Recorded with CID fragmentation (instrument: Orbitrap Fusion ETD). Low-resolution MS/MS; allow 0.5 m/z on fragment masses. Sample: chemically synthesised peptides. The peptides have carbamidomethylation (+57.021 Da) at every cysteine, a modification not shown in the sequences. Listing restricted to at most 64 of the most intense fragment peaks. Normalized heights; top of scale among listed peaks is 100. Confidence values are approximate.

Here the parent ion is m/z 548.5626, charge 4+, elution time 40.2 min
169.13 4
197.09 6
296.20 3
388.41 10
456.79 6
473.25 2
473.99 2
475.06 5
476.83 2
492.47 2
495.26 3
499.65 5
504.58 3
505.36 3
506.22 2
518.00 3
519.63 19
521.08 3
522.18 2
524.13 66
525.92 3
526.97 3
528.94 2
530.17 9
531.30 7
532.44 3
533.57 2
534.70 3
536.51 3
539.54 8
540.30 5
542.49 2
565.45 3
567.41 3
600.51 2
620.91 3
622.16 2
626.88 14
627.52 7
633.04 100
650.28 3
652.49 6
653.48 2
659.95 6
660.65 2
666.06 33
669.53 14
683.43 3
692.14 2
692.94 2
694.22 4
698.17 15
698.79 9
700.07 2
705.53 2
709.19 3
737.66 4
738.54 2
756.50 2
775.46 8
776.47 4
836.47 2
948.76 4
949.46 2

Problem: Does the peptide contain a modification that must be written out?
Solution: No.

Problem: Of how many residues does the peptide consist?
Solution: Length: 22 residues.

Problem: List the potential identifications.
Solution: VPVPTSHSGSLALGLPHLPSPK
Certainty: near certain

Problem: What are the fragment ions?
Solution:
m/z 169.13: a2+
m/z 197.09: b2+
m/z 296.20: b3+
m/z 388.41: y7++
m/z 530.17: y10++
m/z 565.45: y11++
m/z 626.88: y19-H2O+++
m/z 633.04: y19+++
m/z 652.49: b14++
m/z 698.17: y21+++
m/z 737.66: y15++
m/z 775.46: y7+
m/z 776.47: y7+ iso1
m/z 949.46: b10+

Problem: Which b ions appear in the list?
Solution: b2, b3, b10 and b14.

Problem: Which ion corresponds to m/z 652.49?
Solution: That's b14++ at m/z 652.49, in other words the first 14 residues (VPVPTSHSGSLALG), charge 2+.

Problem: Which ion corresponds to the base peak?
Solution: m/z 633.04 = y19+++; the last 19 residues (PTSHSGSLALGLPHLPSPK), charge 3+.